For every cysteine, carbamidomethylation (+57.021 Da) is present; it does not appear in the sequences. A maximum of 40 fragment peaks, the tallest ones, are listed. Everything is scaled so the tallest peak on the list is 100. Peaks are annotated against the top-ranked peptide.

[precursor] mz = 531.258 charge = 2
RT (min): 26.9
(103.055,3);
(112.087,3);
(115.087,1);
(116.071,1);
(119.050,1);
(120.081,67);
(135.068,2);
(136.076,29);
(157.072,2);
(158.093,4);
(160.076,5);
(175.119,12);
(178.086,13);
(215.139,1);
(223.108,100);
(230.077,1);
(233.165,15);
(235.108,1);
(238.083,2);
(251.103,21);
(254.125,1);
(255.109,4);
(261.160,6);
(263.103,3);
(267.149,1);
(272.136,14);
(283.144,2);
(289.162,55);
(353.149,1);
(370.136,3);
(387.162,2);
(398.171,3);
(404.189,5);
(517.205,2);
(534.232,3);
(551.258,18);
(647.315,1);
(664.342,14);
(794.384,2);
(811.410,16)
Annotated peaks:
y1 +R	175.119
y2 +N	289.162
y3 +D	404.189
y4 +F	551.258
y5 +L	664.342
y6 +F	811.410
b2 +SY	251.103
b3 +F	398.171
y1-NH3	158.093
y2-NH3	272.136
y3-NH3	387.162
y4-NH3	534.232
y5-NH3	647.315
y6-NH3	794.384
a2	223.108
internal DN	230.077
internal FL-CO	233.165
internal FD-CO	235.108
internal FL	261.160
internal FD	263.103
Imm-R-NH3	112.087
Imm-F	120.081
Imm-Y	136.076
Leading candidate: SYFLFDNR
Conf.: very high, 99%
Modified residues: none
Bond coverage: 6 of 7
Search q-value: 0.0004
Order not shown by the fragments: S1-Y2

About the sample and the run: Digestion of the proteins employed trypsin. These spectra were measured on Q Exactive.